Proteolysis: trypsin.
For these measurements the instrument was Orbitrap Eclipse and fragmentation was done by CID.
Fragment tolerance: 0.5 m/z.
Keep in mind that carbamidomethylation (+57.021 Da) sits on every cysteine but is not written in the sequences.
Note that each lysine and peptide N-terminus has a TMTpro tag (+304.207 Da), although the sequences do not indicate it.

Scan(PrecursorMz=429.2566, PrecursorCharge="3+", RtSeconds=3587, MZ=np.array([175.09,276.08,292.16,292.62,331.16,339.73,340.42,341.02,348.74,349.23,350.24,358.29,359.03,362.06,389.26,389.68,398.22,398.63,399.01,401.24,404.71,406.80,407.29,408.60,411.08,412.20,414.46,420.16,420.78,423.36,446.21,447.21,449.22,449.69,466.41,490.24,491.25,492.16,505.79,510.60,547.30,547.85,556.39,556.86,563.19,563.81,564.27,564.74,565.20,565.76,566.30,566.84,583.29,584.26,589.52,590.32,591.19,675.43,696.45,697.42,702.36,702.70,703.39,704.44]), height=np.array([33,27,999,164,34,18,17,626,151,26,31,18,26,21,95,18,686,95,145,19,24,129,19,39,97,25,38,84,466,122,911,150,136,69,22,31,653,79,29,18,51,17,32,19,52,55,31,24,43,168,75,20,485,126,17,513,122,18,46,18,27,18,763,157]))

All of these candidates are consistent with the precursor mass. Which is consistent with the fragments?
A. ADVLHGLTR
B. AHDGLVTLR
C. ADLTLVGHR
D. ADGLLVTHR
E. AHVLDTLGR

Answer: A

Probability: 99%
Fragment ions: 175.09 (y1), 276.08 (y2), 292.16 (y5^2), 348.74 (y6^2), 389.26 (y3), 398.22 (y7^2), 420.78 (b5^2), 423.36 (p-H2O^3), 446.21 (y4), 447.21 (y4 M+1), 449.22 (b6^2), 491.25 (b2), 492.16 (b2 M+1), 505.79 (b7^2), 556.39 (b8^2), 566.30 (y5-NH3), 583.29 (y5), 584.26 (y5 M+1), 590.32 (b3), 591.19 (b3 M+1), 696.45 (y6), 697.42 (y6 M+1), 703.39 (b4), 704.44 (b4 M+1)